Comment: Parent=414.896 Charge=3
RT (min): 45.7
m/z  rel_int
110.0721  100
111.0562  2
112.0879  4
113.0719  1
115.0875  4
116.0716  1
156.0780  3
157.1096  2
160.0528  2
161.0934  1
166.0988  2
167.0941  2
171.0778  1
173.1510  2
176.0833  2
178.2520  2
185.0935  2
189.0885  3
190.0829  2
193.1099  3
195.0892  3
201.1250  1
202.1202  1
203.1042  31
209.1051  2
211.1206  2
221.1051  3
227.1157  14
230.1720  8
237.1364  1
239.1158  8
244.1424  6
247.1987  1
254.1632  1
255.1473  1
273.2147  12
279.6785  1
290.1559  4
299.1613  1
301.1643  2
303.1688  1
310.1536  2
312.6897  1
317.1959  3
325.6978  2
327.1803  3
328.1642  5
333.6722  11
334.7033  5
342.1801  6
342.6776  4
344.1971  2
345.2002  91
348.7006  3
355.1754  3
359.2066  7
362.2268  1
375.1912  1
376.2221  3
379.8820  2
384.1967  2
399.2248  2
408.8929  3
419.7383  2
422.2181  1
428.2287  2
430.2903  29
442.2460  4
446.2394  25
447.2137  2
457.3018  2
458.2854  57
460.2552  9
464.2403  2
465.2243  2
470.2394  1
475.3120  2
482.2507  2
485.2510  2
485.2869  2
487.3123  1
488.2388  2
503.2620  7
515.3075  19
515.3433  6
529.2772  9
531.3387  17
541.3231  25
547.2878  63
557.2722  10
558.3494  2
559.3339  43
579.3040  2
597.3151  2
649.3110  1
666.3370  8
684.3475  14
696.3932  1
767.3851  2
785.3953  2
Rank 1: (tmt)-DLTHTSRPS - 99%
Theoretical neutral mass: 1241.6567 Da
Matched intensity: 76%
Bond coverage: 7 of 8
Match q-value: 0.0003
Measured neutral mass: 1241.666 Da
Peptide ends: one end was not made by the enzyme
Fragment ions: 110.0721 H immonium, 112.0879 R-NH3 immonium, 161.0934 internal TS-CO, 171.0778 internal TS-H2O, 185.0935 y2-H2O, 189.0885 internal TS, 203.1042 y2, 211.1206 internal TH-CO, 221.1051 internal TH-H2O, 230.1720 whole tag, 239.1158 internal TH, 244.1424 internal SR, 254.1632 internal RP, 333.6722 y6-H2O 2+, 342.1801 y3-NH3, 342.6776 y6 2+, 345.2002 b1, 348.7006 b4 2+, 359.2066 y3, 384.1967 y7-H2O 2+, 399.2248 b5 2+, 408.8929 p-H2O 3+, 428.2287 y4-H2O, 430.2903 a2, 442.2460 internal TSRP, 446.2394 y4, 458.2854 b2, 482.2507 internal HTSR, 529.2772 y5-H2O, 531.3387 a3, 541.3231 b3-H2O, 547.2878 y5, 559.3339 b3, 666.3370 y6-H2O, 684.3475 y6, 696.3932 b4, 767.3851 y7-H2O, 785.3953 y7

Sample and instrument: The sample was taken from Desulfitobacterium hafniense DCB-2. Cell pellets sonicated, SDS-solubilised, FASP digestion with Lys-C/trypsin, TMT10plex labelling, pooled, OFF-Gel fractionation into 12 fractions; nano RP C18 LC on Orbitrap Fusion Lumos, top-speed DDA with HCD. Protease for the digest: trypsin. Precursors were fragmented using HCD; instrument: Orbitrap Fusion Lumos.